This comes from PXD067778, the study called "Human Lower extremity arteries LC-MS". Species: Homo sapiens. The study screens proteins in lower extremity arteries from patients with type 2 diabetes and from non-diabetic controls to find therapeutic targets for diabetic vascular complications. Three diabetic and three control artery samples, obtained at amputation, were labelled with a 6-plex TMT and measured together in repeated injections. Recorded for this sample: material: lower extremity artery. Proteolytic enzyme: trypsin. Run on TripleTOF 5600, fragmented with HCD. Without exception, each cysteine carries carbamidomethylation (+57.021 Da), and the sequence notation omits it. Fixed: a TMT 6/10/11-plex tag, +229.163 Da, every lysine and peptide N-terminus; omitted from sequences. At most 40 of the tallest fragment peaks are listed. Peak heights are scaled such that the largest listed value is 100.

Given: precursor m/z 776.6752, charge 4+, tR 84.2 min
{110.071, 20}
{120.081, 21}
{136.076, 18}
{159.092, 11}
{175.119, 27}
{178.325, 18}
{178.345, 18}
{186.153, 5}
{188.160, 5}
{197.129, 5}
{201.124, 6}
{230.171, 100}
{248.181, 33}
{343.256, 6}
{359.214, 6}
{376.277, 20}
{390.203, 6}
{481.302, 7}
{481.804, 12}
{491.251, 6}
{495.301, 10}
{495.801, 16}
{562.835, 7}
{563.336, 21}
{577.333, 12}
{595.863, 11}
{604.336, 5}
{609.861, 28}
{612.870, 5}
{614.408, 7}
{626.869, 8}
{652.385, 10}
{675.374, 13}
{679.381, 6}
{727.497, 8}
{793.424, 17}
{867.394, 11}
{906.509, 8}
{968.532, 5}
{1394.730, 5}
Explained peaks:
* 175.119 = y1 +R
* 679.381 = y5
* 793.424 = y6 +N
* 906.509 = y7 +I
* 390.203 = b1 +C
* 491.251 = b2 +T
* 604.336 = b3 +L
* 675.374 = b4 +A
* 609.861 = b6^2 +WK
* 136.076 = Y immonium
* 159.092 = W immonium
* 230.171 = whole tag
Top candidate: CTLAWKPPLQDGGSDIINYIVER - 90%
Mods: only the fixed ones; Elemental formula: C134[13C]8H225N33[15N]2O40S; Share of listed intensity explained: 44%; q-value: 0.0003; Taxon: Homo sapiens; Measured neutral mass: 3102.672 Da; Order not fixed by the main ion series: W5-K6, P7-I16, Y19-E22